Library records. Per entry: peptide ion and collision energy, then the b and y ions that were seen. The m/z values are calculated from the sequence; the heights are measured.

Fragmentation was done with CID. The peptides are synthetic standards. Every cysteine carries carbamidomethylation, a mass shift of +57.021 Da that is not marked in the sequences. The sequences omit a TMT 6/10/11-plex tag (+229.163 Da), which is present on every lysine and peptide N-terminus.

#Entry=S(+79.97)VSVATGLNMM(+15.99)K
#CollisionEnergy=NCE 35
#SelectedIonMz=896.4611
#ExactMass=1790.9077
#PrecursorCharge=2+
376.276 0.30 y1
397.169 0.22 b1
469.754 0.01 y6²⁺
496.237 0.08 b2
523.311 0.12 y2
555.796 0.06 y8²⁺
583.269 0.06 b3
605.330 0.04 y9²⁺
654.352 0.29 y3
682.337 0.21 b4
698.380 0.02 y11²⁺
753.375 0.38 b5
768.395 0.43 y4
854.422 0.32 b6
881.479 0.29 y5
911.444 0.04 b7
938.500 0.57 y6
1024.528 0.22 b8
1039.548 0.64 y7
1110.585 1.00 y8
1138.571 0.09 b9
1209.653 0.31 y9
1269.611 0.10 b10
1296.685 0.34 y10
1395.754 0.31 y11
1416.647 0.15 b11
$$$$

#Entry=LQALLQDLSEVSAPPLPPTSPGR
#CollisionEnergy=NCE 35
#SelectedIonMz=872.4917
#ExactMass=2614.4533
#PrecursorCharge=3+
329.193 0.06 y3
343.254 0.03 b1
356.193 0.04 y7²⁺
416.225 0.03 y4
471.313 0.02 b2
509.788 0.95 y10²⁺
517.273 0.02 y5
542.350 0.02 b3
545.306 0.08 y11²⁺
588.822 0.04 y12²⁺
614.326 0.06 y6
638.356 0.03 y13²⁺
655.434 0.03 b4
702.878 0.04 y14²⁺
711.378 0.52 y7
746.394 0.05 y15²⁺
768.518 0.04 b5
802.936 0.04 y16²⁺
824.462 0.11 y8
860.449 0.14 y17²⁺
896.577 0.04 b6
921.515 0.03 y9
924.479 0.02 y18²⁺
981.021 0.02 y19²⁺
1011.604 0.03 b7
1018.568 1.00 y10
1037.563 0.03 y20²⁺
1073.081 0.02 y21²⁺
1089.605 0.08 y11
1124.688 0.07 b8
1137.110 0.07 y22²⁺
1176.637 0.07 y12
1211.720 0.03 b9
1275.706 0.01 y13
1340.762 0.02 b10
1439.831 0.03 b11
1526.863 0.02 b12
1597.900 0.44 b13
1905.089 0.02 b16
$$$$

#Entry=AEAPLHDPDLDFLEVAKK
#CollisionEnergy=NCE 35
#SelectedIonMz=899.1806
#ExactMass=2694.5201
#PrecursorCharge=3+
301.207 0.01 b1
376.276 0.06 y1
402.789 0.02 y3²⁺
430.250 0.07 b2
452.323 0.02 y4²⁺
482.258 0.02 b7²⁺
501.287 0.07 b3
516.845 0.02 y5²⁺
573.387 0.02 y6²⁺
588.298 0.03 b9²⁺
598.340 0.02 b4
644.840 0.02 b10²⁺
646.921 0.14 y7²⁺
702.354 0.09 b11²⁺
704.434 0.03 y8²⁺
711.424 0.06 b5
733.534 0.05 y2
760.976 0.12 y9²⁺
775.888 0.06 b12²⁺
804.571 0.08 y3
818.490 0.03 y10²⁺
832.430 0.04 b13²⁺
848.483 0.09 b6
867.016 1.00 y11²⁺
903.639 0.03 y4
924.530 0.04 y12²⁺
946.486 0.02 b15²⁺
963.510 0.28 b7
993.059 0.03 y13²⁺
1032.682 0.06 y5
1049.601 0.01 y14²⁺
1098.127 0.06 y15²⁺
1133.646 0.05 y16²⁺
1145.766 0.03 y6
1160.633 0.06 b17²⁺
1175.589 0.04 b9
1198.167 0.02 y17²⁺
1292.834 0.04 y7
1403.700 0.03 b11
1407.861 0.02 y8
1733.025 0.02 y11
$$$$

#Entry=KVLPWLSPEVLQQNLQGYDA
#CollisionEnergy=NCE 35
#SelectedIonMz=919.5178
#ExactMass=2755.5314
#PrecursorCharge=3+
343.752 0.04 b2²⁺
368.145 0.03 y3
400.294 0.25 b3²⁺
425.167 0.12 y4
448.820 0.03 b4²⁺
541.860 0.05 b5²⁺
553.225 0.13 y5
598.402 0.60 b6²⁺
641.918 0.26 b7²⁺
666.309 0.08 y6
686.497 0.01 b2
754.966 0.29 b9²⁺
780.352 0.21 y7
799.581 0.06 b3
804.500 0.96 b10²⁺
861.042 0.60 b11²⁺
896.633 0.05 b4
908.411 0.03 y8
925.071 0.09 b12²⁺
989.101 0.31 b13²⁺
1036.469 0.24 y9
1046.122 0.13 b14²⁺
1082.713 0.02 b5
1102.664 0.79 b15²⁺
1149.553 0.20 y10
1166.693 1.00 b16²⁺
1195.204 0.24 b17²⁺
1195.797 0.23 b6
1248.622 0.07 y11
1276.736 0.02 b18²⁺
1282.829 0.06 b7
1379.881 0.29 b8
1474.717 0.12 y13
1561.749 0.05 y14
1674.833 0.01 y15
1957.965 0.02 y17
$$$$

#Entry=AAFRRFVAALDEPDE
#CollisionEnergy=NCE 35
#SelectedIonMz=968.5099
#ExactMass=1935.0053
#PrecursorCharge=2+
610.367 0.02 b9²⁺
666.909 0.06 b10²⁺
675.414 0.04 b4
717.294 0.01 y6
724.422 1.00 b11²⁺
788.943 0.08 b12²⁺
831.515 0.01 b5
837.470 0.02 b13²⁺
859.368 0.03 y8
894.983 0.65 b14²⁺
$$$$

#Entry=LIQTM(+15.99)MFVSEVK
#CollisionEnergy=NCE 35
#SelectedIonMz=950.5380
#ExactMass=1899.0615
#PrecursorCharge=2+
343.254 0.67 b1
376.276 0.67 y1
456.338 0.67 b2
475.344 0.67 y2
584.397 0.67 b3
691.419 1.00 y4
790.487 0.33 y5
1068.596 0.33 y7
1209.657 0.67 b8
1425.732 0.33 b10
1444.738 0.33 y10
1524.800 0.33 b11
1557.822 0.33 y11
$$$$

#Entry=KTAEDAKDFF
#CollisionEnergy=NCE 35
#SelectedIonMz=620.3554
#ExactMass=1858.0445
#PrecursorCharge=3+
294.218 0.05 b1²⁺
344.742 0.08 b2²⁺
380.260 0.08 b3²⁺
444.781 0.16 b4²⁺
486.255 0.03 y6²⁺
502.295 1.00 b5²⁺
537.813 0.11 b6²⁺
587.428 0.05 b1
636.819 0.03 y9²⁺
773.956 0.08 b8²⁺
785.440 0.03 y4
847.490 0.05 b9²⁺
856.477 0.32 y5
971.504 0.08 y6
1003.582 0.03 b5
1100.546 0.03 y7
$$$$

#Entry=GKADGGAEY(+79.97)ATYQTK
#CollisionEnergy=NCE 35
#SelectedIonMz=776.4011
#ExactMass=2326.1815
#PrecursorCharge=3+
322.728 0.02 b2²⁺
358.247 0.02 b3²⁺
376.276 0.11 y1
415.760 1.00 b4²⁺
444.271 0.05 b5²⁺
472.782 0.07 b6²⁺
477.323 0.20 y2
508.300 0.10 b7²⁺
572.822 0.18 b8²⁺
605.382 0.22 y3
644.450 0.02 b2
694.337 0.18 b9²⁺
715.487 0.04 b3
720.834 0.05 y10²⁺
729.855 0.29 b10²⁺
768.445 0.14 y4
780.379 0.02 b11²⁺
830.514 0.13 b4
861.911 0.08 b12²⁺
869.493 0.18 y5
887.535 0.02 b5
925.940 0.20 b13²⁺
940.530 0.10 y6
944.557 0.02 b6
976.464 0.03 b14²⁺
1015.594 0.03 b7
1021.006 0.01 y14²⁺
1144.636 0.02 b8
1183.560 0.04 y7
1312.602 0.01 y8
1383.640 0.02 y9
1497.682 0.15 y11
$$$$

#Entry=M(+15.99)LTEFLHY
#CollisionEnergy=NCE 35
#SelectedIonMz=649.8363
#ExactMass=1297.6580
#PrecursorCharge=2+
319.140 0.31 y2
432.224 0.04 y3
559.299 0.98 b7²⁺
579.293 0.07 y4
720.380 0.16 b4
867.448 0.24 b5
980.532 1.00 b6
$$$$

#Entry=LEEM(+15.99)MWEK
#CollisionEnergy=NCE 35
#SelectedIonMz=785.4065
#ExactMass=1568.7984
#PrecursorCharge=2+
343.254 0.45 b1
376.276 1.00 y1
472.297 0.72 b2
505.318 0.52 y2
601.339 0.90 b3
614.283 0.01 y7²⁺
691.398 0.65 y3
748.375 0.15 b4
822.438 0.42 y4
879.415 0.25 b5
969.474 0.28 y5
1065.495 0.16 b6
1098.516 0.32 y6
1194.537 0.45 b7
1227.559 0.28 y7
$$$$

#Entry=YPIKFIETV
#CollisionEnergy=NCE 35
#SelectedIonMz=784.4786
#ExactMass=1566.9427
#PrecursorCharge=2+
393.234 0.29 b1
480.818 0.12 b4²⁺
490.286 0.01 b2
554.352 0.31 b5²⁺
588.365 0.04 y8²⁺
603.370 0.04 b3
610.894 0.43 b6²⁺
675.415 1.00 b7²⁺
725.939 0.42 b8²⁺
960.628 0.02 b4
965.587 0.07 y6
1078.671 0.01 y7
1107.697 0.02 b5
1175.724 0.59 y8
1220.781 0.02 b6
1349.823 0.01 b7
$$$$

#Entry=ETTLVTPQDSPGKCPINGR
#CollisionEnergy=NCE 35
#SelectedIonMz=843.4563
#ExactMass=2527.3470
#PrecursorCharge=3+
346.183 0.02 y3
358.679 0.01 y6²⁺
359.213 0.05 b1
459.267 0.02 y4
460.260 0.02 b2
537.308 0.02 y7²⁺
556.320 0.06 y5
561.308 0.06 b3
565.819 0.09 y8²⁺
614.345 0.15 y9²⁺
657.861 1.00 y10²⁺
674.392 0.15 b4
715.375 0.04 y11²⁺
716.351 0.05 y6
773.461 0.23 b5
779.404 0.16 y12²⁺
827.930 0.16 y13²⁺
874.508 0.22 b6
878.454 0.15 y14²⁺
907.009 0.07 b13²⁺
927.988 0.10 y15²⁺
971.561 0.02 b7
984.530 0.07 y16²⁺
987.024 0.06 b14²⁺
1035.054 0.06 y17²⁺
1035.551 0.05 b15²⁺
1073.609 0.04 y7
1085.578 0.14 y18²⁺
1092.093 0.07 b16²⁺
1099.620 0.06 b8
1130.630 0.03 y8
1149.114 0.07 b17²⁺
1177.625 0.17 b18²⁺
1214.647 0.42 b9
1227.683 0.05 y9
1301.679 0.02 b10
1314.715 0.04 y10
1429.742 0.02 y11
1455.753 0.02 b12
1654.853 0.04 y13
$$$$

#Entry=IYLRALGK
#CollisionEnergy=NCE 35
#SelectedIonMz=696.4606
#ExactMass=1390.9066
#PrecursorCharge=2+
343.254 0.20 b1
376.276 0.16 y1
388.255 0.01 b4²⁺
423.774 0.03 b5²⁺
433.297 0.19 y2
443.805 0.01 y6²⁺
480.316 0.03 b6²⁺
506.318 0.15 b2
508.826 0.01 b7²⁺
525.337 0.12 y7²⁺
546.381 0.16 y3
617.418 1.00 y4
619.402 0.31 b3
773.519 0.07 y5
775.503 0.24 b4
846.540 0.05 b5
886.604 0.07 y6
959.624 0.08 b6
1016.645 0.09 b7
1049.667 0.24 y7
$$$$